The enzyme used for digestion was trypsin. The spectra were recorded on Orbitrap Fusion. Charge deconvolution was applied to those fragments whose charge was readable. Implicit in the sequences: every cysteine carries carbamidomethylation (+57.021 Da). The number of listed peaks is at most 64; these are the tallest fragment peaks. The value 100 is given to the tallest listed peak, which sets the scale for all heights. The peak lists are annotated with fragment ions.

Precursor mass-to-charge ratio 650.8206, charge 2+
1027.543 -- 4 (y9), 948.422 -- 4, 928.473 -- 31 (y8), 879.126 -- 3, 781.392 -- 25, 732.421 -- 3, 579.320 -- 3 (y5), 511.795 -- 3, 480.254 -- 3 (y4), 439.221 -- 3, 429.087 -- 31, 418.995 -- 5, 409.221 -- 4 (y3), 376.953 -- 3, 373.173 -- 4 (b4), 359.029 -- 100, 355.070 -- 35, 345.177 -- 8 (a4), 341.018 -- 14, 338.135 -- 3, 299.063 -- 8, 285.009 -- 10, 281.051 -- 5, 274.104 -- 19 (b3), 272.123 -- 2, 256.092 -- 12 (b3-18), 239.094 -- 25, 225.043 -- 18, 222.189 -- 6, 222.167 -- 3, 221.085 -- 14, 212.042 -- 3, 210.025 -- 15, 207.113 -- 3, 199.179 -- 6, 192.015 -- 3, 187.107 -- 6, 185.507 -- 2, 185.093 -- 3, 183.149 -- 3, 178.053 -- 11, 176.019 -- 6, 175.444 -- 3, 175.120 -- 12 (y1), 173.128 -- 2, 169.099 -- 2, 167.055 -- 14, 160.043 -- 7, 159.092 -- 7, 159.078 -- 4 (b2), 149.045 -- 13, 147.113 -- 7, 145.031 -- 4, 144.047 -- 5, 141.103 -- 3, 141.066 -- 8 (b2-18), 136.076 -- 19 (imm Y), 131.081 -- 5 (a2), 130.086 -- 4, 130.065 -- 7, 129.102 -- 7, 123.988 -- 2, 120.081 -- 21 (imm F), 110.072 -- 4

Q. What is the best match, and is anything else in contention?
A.
* ASDVFMAVAAYR | 0.99

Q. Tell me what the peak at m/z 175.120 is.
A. mz=175.120; ion=y1; description=the last residue (R), charge 1+

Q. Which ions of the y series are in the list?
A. y1, y3, y4, y5, y8 and y9.

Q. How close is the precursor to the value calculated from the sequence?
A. The m/z should be 650.8214 in theory, so the error is -1.2 ppm.